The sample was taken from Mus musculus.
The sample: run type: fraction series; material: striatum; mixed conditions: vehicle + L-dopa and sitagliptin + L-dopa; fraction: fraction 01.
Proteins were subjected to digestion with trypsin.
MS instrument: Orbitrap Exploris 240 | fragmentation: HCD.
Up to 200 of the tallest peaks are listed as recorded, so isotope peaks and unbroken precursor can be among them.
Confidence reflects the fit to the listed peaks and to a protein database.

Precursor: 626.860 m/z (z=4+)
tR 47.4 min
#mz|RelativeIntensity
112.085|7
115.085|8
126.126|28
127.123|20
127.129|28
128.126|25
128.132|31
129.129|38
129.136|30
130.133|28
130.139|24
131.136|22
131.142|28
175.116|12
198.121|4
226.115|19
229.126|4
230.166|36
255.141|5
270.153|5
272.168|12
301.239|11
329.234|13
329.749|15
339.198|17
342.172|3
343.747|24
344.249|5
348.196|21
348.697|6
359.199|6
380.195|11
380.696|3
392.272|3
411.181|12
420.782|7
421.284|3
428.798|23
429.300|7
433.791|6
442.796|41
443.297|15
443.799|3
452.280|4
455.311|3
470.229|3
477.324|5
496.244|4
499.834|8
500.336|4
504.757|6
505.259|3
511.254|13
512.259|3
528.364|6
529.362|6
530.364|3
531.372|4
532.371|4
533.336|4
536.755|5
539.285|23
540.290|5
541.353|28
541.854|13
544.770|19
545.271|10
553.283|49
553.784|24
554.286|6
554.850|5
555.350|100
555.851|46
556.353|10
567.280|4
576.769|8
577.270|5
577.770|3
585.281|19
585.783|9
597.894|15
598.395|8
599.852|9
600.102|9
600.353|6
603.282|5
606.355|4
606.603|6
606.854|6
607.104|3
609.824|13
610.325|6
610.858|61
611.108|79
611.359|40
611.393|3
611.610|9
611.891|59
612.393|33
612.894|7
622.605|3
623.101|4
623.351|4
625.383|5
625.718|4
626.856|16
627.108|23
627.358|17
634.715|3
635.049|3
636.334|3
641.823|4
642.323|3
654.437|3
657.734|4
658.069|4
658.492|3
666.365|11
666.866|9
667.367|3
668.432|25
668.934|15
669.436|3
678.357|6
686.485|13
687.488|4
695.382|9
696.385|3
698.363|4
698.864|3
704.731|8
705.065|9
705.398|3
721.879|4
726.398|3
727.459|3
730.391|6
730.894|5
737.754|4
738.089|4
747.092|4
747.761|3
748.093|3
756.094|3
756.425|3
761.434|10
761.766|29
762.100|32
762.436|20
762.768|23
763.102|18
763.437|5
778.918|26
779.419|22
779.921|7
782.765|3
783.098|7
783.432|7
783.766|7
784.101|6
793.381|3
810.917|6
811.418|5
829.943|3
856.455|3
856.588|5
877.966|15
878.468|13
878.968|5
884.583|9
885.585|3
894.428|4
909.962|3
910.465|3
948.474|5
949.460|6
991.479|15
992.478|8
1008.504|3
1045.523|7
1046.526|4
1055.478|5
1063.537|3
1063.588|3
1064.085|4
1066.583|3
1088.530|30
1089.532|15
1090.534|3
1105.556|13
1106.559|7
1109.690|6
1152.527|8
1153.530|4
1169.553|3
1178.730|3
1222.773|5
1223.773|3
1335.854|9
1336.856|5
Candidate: (tmt)-VK(tmt)PTPQLLPPTDRPM(ox)SPR
Estimated probability: 0.99
Theoretical neutral mass: 2503.4350 Da
Cleavages seen: 13 of 17
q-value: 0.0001
Source protein: Caskin-1 (Caskin1, Q6P9K8)
Residues: 806-823
Taxon: Mus musculus
Measured neutral mass: 2503.411 Da
Explained peaks: y1 (175.116) | y2 (272.168) | y3 (359.199) | y5 (603.282) | y6++ (380.195) | y9++ (536.755) | y10 (1169.553) | y10++ (585.281) | y11++ (641.823) | y12++ (698.363) | y14++ (810.917) | y16++ (909.962) | b1 (329.234) | b2 (686.485) | b2++ (343.747) | b3++ (392.272) | b4 (884.583) | b4++ (442.796) | b6 (1109.690) | b6++ (555.350) | b7 (1222.773) | b7++ (611.891) | b8 (1335.854) | b8++ (668.432) | b13+++ (634.715) | y2-NH3 (255.141) | y3-NH3 (342.172) | y5-CH4SO (539.285) | y6-CH4SO (695.382) | y6-CH4SO++ (348.196) | y9-CH4SO (1008.504) | y9-NH3 (1055.478) | y9-CH4SO++ (504.757) | y10-CH4SO (1105.556) | y10-NH3 (1152.527) | y10-CH4SO++ (553.283) | y10-NH3++ (576.769) | y11-CH4SO++ (609.824) | y12-CH4SO++ (666.365) | y14-CH4SO++ (778.918) | y16-CH4SO++ (877.966) | b4-H2O++ (433.791) | a1 (301.239) | a2 (658.492) | a4 (856.588) | precursor-CH4SO++++ (610.858) | precursor-NH3++++ (622.605) | precursor++++ (626.856) | int PQL (339.198) | int PPTD (411.181) | int PQLL (452.280) | int PTDR (470.229) | int K(tmt)PT (556.353) | int PPTDR (567.280) | imm. R-NH3 (112.085) | intact tag (230.166) | reporter (126.126) | reporter (127.123) | reporter (127.129) | reporter (128.126) | reporter (128.132) | reporter (129.129) | reporter (129.136) | reporter (130.133) | reporter (130.139) | reporter (131.136) | reporter (131.142) | b2++ isotope (344.249) | y6-CH4SO++ isotope (348.697) | y6++ isotope (380.696) | b4++ isotope (443.297) | b4++ 2nd isotope (443.799) | y9-CH4SO++ isotope (505.259) | y5-CH4SO isotope (540.290) | y10-CH4SO++ isotope (553.784) | y10-CH4SO++ 2nd isotope (554.286) | b6++ isotope (555.851) | y10-NH3++ isotope (577.270) | y10-NH3++ 2nd isotope (577.770) | y10++ isotope (585.783) | y11-CH4SO++ isotope (610.325) | precursor-CH4SO++++ isotope (611.108) | precursor-CH4SO++++ 2nd isotope (611.359) | precursor-CH4SO++++ 3rd isotope (611.610) | b7++ isotope (612.393) | b7++ 2nd isotope (612.894) | precursor++++ isotope (627.108) | precursor++++ 2nd isotope (627.358) | b13+++ isotope (635.049) | y11++ isotope (642.323) | y12-CH4SO++ isotope (666.866) | y12-CH4SO++ 2nd isotope (667.367) | b8++ isotope (668.934) | b8++ 2nd isotope (669.436) | b2 isotope (687.488) | y6-CH4SO isotope (696.385) | y12++ isotope (698.864) | y14-CH4SO++ isotope (779.419) | y14-CH4SO++ 2nd isotope (779.921) | y14++ isotope (811.418) | y16-CH4SO++ isotope (878.468) | y16-CH4SO++ 2nd isotope (878.968) | b4 isotope (885.585) | y16++ isotope (910.465) | y10-CH4SO isotope (1106.559) | y10-NH3 isotope (1153.530) | b7 isotope (1223.773) | b8 isotope (1336.856)